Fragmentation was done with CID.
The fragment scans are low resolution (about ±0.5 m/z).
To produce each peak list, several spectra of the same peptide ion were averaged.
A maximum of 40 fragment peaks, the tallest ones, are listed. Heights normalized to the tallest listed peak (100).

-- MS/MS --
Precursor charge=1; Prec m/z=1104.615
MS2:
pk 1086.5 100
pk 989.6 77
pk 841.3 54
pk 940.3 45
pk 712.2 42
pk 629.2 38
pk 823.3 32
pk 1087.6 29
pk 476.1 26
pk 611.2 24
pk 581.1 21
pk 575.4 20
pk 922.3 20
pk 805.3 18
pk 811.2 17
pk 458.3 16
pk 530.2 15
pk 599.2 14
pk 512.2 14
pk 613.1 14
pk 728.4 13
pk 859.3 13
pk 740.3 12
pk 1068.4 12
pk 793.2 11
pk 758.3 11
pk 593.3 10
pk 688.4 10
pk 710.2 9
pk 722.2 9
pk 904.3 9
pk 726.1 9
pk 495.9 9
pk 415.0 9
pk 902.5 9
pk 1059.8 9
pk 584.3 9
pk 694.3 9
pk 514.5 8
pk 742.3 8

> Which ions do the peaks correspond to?
y4 476.1
y6 +LV 688.4
y8 +TL 902.5
y9 +S 989.6
b5 530.2
b6 +V 629.2
b7 +E 758.3
b8 +T 859.3
b5-H2O 512.2
b6-H2O 611.2
b7-H2O 740.3
b8-H2O 841.3
b9-H2O 940.3
parent-H2O 1086.5

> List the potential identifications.
DSTLLVETVK
P(correct): 99%

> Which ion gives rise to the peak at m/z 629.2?
The ion b6 gives the peak at m/z 629.2; it corresponds to the first 6 residues (DSTLLV), charge 1+.

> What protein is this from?
Protein/nucleic acid deglycase 3 (yajL, Q46948), residues 84 to 93.

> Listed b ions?
b5, b6, b7 and b8.

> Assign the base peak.
The m/z 1086.5 peak is parent-H2O, meaning the whole peptide after loss of water.